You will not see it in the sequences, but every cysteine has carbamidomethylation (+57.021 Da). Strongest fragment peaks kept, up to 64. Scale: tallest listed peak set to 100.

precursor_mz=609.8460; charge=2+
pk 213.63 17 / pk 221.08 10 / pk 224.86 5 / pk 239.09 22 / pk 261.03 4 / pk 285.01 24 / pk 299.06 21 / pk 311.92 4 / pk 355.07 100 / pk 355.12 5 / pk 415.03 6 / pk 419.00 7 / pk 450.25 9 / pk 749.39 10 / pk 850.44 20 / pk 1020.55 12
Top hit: VVK(ac)TALDAFGR
How sure: strong, 90%
Calculated mass: 1217.6768 Da | Precursor error: +0.5 ppm | Share of listed intensity explained: 19% | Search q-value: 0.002 | Protein: Peroxisomal multifunctional enzyme type 2 (HSD17B4, P51659) | Location: 82-92 | Organism: Homo sapiens | Residues whose order the peaks leave open: A5-D7, A8-R11
Peak labels:
pk 213.63 17 (n/a) / pk 221.08 10 (n/a) / pk 224.86 5 (n/a) / pk 239.09 22 (n/a) / pk 261.03 4 (n/a) / pk 285.01 24 (n/a) / pk 299.06 21 (n/a) / pk 311.92 4 (n/a) / pk 355.07 100 (n/a) / pk 355.12 5 (n/a) / pk 415.03 6 (n/a) / pk 419.00 7 (n/a) / pk 450.25 9 (y4) / pk 749.39 10 (y7) / pk 850.44 20 (y8) / pk 1020.55 12 (y9)

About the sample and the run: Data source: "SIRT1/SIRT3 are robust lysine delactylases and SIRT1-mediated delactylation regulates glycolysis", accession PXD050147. The sample originates from Homo sapiens. The sample: strain: HepG2; material: cells; health: hepatoblastoma; genotype: wild type; extract: lysine acetylation peptide enrichment (pan anti-Kac). Digest: trypsin. Acquisition details: instrument Q Exactive HF, fragmentation HCD.